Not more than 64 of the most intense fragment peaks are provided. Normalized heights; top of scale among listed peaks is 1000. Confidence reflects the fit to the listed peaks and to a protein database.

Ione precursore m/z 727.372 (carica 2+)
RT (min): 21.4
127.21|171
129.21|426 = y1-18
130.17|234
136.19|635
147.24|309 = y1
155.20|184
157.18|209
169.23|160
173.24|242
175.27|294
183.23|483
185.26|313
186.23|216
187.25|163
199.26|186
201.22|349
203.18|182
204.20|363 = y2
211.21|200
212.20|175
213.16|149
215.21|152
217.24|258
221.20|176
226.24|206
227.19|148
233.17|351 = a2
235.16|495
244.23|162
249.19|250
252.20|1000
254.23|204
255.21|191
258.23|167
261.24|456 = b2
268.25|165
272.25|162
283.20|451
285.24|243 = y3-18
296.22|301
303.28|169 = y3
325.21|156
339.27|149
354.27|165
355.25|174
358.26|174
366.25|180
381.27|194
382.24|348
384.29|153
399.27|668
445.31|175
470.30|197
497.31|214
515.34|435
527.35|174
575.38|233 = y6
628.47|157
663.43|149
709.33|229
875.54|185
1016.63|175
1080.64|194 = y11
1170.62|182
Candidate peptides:
#1 YPIGSTM(+15.99)IGSQVGK: 90%
Elemental formula: C63H104N16O21S
Monoisotopic mass: 1452.7283 Da
Bonds covered: 6 of 13
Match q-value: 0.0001
Protein's organism: Apis mellifera
Precursor neutral mass: 1452.729 Da
Stretches of unproven order: Y1-P2, G4-I8, G9-Q11

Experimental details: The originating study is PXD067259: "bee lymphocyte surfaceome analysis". Species sampled: Apis mellifera. Sample conditions: material: hemocytes; extract: cell-surface tryptic shaving peptides. Protease used: trypsin. MS instrument: Orbitrap Exploris 240 | fragmentation: HCD. Fragment m/z values are accurate only to about 0.5.